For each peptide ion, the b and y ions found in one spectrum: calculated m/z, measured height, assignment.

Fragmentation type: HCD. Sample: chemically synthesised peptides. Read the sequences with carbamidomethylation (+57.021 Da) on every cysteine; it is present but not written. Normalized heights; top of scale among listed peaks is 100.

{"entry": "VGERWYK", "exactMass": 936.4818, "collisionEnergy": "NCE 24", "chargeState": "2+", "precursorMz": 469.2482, "peak_list": [[147.113,50,"y1"],[419.714,50,"y6++"],[791.383,100,"b6"],[838.421,50,"y6"]]}

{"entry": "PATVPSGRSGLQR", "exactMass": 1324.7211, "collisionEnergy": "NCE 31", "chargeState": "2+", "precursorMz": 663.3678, "peak_list": [[169.097,40,"b2"],[175.119,100,"y1"],[270.145,100,"b3"],[303.178,7,"y2"],[369.213,52,"b4"],[466.266,5,"b5"],[473.283,7,"y4"],[479.265,55,"y9++"],[528.799,19,"y10++"],[560.315,14,"y5"],[579.323,40,"y11++"],[614.841,21,"y12++"],[766.421,12,"b8"],[957.522,62,"y9"],[1023.558,10,"b11"],[1151.617,74,"b12"]]}

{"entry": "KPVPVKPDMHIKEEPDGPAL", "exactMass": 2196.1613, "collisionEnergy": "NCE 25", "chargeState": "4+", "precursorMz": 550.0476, "peak_list": [[132.102,41,"y1"],[203.139,4,"y2"],[226.155,2,"b2"],[300.192,5,"y3"],[325.223,4,"b3"],[357.213,3,"y4"],[431.263,3,"b8++"],[521.345,2,"b5"],[543.632,4,"b14+++"],[565.313,4,"b10++"],[614.326,9,"b16+++"],[621.855,3,"b11++"],[633.333,94,"b17+++"],[665.684,18,"b18+++"],[689.363,100,"b19+++"],[690.363,21,"y19+++"],[774.872,3,"y14++"],[814.945,2,"b14++"],[949.496,8,"b17++"]]}

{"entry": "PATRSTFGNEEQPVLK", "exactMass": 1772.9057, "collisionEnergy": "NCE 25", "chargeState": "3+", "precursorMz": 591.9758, "peak_list": [[147.113,33,"y1"],[169.097,17,"b2"],[260.197,33,"y2"],[409.711,17,"b8++"],[456.318,67,"y4"],[466.733,50,"b9++"],[531.254,83,"b10++"],[584.377,33,"y5"],[595.775,50,"b11++"],[614.326,17,"b6"],[659.805,67,"b12++"],[713.419,83,"y6"],[757.865,33,"b14++"],[761.394,33,"b7"],[803.415,100,"y14++"],[818.416,50,"b8"],[838.934,83,"y15++"],[842.462,50,"y7"],[932.458,17,"b9"],[1013.526,33,"y9"]]}

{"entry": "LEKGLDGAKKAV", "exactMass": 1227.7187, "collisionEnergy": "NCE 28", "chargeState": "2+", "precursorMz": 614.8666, "peak_list": [[243.134,18,"b2"],[317.218,19,"y3"],[445.313,10,"y4"],[493.803,100,"y10++"],[520.809,66,"b10++"],[541.334,13,"b5"],[556.327,80,"b11++"],[558.325,31,"y11++"],[573.372,31,"y6"],[656.361,28,"b6"],[688.399,20,"y7"],[858.504,54,"y9"],[912.515,23,"b9"],[986.599,13,"y10"]]}

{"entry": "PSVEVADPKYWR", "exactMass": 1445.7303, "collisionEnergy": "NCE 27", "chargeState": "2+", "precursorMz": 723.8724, "peak_list": [[175.119,5,"y1"],[185.092,14,"b2"],[284.160,12,"b3"],[361.198,5,"y2"],[413.203,36,"b4"],[468.240,1,"y7++"],[512.271,18,"b5"],[517.775,3,"y8++"],[524.262,5,"y3"],[582.296,6,"y9++"],[583.309,8,"b6"],[631.830,23,"y10++"],[675.346,21,"y11++"],[698.336,37,"b7"],[749.409,100,"y5"],[864.436,21,"y6"],[923.483,1,"b9"],[935.473,40,"y7"],[1034.542,24,"y8"],[1086.547,1,"b10"],[1163.584,19,"y9"],[1262.653,7,"y10"],[1272.626,2,"b11"],[1349.685,5,"y11"]]}